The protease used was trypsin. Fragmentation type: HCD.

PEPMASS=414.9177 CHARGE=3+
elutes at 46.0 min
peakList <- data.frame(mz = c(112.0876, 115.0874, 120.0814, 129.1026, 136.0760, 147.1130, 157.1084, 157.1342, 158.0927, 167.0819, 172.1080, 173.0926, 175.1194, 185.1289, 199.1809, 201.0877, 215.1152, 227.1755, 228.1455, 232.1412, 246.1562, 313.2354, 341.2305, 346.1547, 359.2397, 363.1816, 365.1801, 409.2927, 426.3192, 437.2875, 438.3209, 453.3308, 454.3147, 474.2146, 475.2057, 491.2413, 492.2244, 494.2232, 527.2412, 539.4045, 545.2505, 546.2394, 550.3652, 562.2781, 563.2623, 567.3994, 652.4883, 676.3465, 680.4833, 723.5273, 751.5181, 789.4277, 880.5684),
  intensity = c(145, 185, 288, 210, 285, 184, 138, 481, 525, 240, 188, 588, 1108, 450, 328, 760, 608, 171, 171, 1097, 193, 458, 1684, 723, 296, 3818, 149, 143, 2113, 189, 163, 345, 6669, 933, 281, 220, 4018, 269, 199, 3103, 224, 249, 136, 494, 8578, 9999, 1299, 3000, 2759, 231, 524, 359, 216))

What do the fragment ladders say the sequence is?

Precursor: m/z 414.9177; charge: 3+; neutral mass: 1241.731 Da.

The y ions, taken from the C-terminus, build up from water plus a proton (19.018):
y1 175.1194: +156.1016 = R
y2 232.1412: +57.0218 = G
y3 363.1816: +131.0404 = M
y4 492.2244: +129.0428 = maybe E
y5 563.2623: +71.0379 = A
y6 676.3465: +113.0842 = L/I
y7 789.4277: +113.0812 = L/I
Delta (MH+ - last y): 453.31 = a stretch that the mass alone does not identify

b ladder, read from the N-terminal end, beginning with a proton (1.007):
b2 228.1455: +227.1382 = a gap that fits A + R, or L/I + N, or Q + V (order open)
b3 341.2305: +113.0850 = L/I
b4 454.3147: +113.0842 = L/I
b5 567.3994: +113.0847 = L/I
b6 680.4833: +113.0839 = L/I
b7 751.5181: +71.0348 = A
b8 880.5684: +129.0503 = maybe E
The gap from the last b ion to the whole peptide (MH+, less water) is 344.16, which corresponds to a stretch that the mass alone does not identify

Partial sequence: {227.1382}LLLLA{129.0503}MGR. I and L are not distinguished.

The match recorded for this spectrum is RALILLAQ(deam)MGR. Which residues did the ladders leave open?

Gap 227.1382 -> RA (227.138)
Gap 129.0503 -> Q(deam) (129.043)
The peptide's calculated mass is 1241.728 Da.

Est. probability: 0.99
Fragment annotation:
| m/z | ion |
|---|---|
| 112.0876 | imm. R-17 |
| 157.1084 | y(1)-18 |
| 157.1342 | int. AL-28 |
| 158.0927 | y(1)-17 |
| 173.0926 | int. AQ(deam)-28 |
| 175.1194 | y(1) |
| 185.1289 | int. AL |
| 199.1809 | int. LI-28 |
| 201.0877 | int. AQ(deam) |
| 215.1152 | y(2)-17 |
| 227.1755 | int. LI |
| 228.1455 | b(2) |
| 232.1412 | y(2) |
| 313.2354 | a(3) |
| 341.2305 | b(3) |
| 346.1547 | y(3)-17 |
| 363.1816 | y(3) |
| 426.3192 | a(4) |
| 437.2875 | b(4)-17 |
| 454.3147 | b(4) |
| 474.2146 | y(4)-18 |
| 492.2244 | y(4) |
| 539.4045 | a(5) |
| 546.2394 | y(5)-17 |
| 563.2623 | y(5) |
| 567.3994 | b(5) |
| 652.4883 | a(6) |
| 676.3465 | y(6) |
| 680.4833 | b(6) |
| 723.5273 | a(7) |
| 751.5181 | b(7) |
| 789.4277 | y(7) |
| 880.5684 | b(8) |